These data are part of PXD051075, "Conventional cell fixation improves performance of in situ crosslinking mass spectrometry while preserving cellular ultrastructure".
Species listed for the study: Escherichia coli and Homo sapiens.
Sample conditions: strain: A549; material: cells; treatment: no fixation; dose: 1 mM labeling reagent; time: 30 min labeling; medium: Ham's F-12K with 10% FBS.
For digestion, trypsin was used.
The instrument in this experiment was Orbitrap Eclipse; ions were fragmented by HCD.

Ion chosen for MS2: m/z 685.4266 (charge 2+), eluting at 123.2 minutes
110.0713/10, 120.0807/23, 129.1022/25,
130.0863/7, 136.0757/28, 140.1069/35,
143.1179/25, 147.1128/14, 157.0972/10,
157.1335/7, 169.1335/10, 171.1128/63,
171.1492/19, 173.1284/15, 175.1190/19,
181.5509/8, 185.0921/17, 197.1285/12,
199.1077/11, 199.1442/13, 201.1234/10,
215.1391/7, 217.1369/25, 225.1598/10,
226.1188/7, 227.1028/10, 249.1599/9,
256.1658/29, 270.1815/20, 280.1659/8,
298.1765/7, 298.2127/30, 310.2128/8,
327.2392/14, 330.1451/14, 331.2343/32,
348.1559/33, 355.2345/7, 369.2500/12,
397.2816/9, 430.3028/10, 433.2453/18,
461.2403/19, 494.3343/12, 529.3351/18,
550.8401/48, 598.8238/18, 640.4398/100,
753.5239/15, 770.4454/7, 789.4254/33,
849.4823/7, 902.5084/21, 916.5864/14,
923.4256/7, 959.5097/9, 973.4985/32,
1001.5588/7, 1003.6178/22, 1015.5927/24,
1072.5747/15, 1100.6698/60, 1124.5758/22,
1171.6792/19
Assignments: 147.11 is y1 +K, 331.23 is y2 +K[+56.0262], 430.30 is y3 +V, 640.44 is y5 +PL, 753.52 is y6 +I, 916.59 is y7 +Y, 1003.62 is y8 +S, 1100.67 is y9 +P, 550.84 is y9++, 171.11 is b2 +AV, 270.18 is b3 +V, 129.10 is y1-H2O, 130.09 is y1-NH3, 143.12 is a2, 310.21 is internal PLV, 330.15 is internal PSY-H2O, 348.16 is internal PSY, 397.28 is internal LVK[+56.0262], 461.24 is internal PSYI, 494.33 is internal PLVK[+56.0262], 136.08 is immonium Y
Putative IDs:
  AVVPSYIPLVK[+56.0262]K (0.90)
Modifications: propionylation on K11; Elemental formula: C67H112N14O16; Monoisotopic mass: 1368.8381 Da; Matched intensity: 47%; From protein: Oxygen-dependent coproporphyrinogen-III oxidase, mitochondrial (CPOX, P36551); Position in protein: 360-371; Residues the ladder does not order: A1-V2, P8-L9